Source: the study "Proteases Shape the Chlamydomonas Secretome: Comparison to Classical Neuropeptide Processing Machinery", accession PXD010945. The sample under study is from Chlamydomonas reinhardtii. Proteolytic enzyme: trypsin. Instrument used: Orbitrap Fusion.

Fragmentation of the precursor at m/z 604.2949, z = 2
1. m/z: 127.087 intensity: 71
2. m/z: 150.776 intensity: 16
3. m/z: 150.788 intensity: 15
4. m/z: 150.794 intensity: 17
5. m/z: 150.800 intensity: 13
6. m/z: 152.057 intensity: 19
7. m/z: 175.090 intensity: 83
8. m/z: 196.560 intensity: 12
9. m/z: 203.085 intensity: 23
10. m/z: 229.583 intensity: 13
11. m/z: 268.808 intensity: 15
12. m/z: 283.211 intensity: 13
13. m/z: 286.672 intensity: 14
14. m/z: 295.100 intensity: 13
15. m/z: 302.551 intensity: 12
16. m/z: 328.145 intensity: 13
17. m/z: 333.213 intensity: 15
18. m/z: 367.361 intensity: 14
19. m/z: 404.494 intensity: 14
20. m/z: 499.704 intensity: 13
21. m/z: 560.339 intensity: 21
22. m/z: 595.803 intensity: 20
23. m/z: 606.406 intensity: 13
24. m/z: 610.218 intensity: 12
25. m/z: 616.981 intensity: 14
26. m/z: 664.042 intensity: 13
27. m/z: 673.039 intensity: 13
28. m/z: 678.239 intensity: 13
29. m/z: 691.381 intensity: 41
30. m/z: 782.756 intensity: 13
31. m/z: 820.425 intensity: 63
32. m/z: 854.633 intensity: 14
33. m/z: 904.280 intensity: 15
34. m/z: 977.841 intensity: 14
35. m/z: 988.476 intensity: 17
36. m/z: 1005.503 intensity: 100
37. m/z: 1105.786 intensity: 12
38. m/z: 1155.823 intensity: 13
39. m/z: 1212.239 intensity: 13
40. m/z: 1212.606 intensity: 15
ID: AMGQEMINSVK (0.99)
Modified residues: none; Calculated mass: 1206.5737 Da; Mass error: +1.3 ppm; Explained intensity: 42%; Backbone bonds with an ion: 5 of 10; Measured neutral mass: 1206.575 Da; Residues whose order the peaks leave open: A1-M2, G3-Q4, I7-N8, S9-K11
Peaks accounted for:
| m/z | ion |
|---|---|
| 1005.50 | y9 |
| 175.09 | a2 |
| 820.43 | y7 |
| 691.38 | y6 |
| 203.09 | b2 |
| 560.34 | y5 |
| 988.48 | y9-NH3 |
| 333.21 | y3 |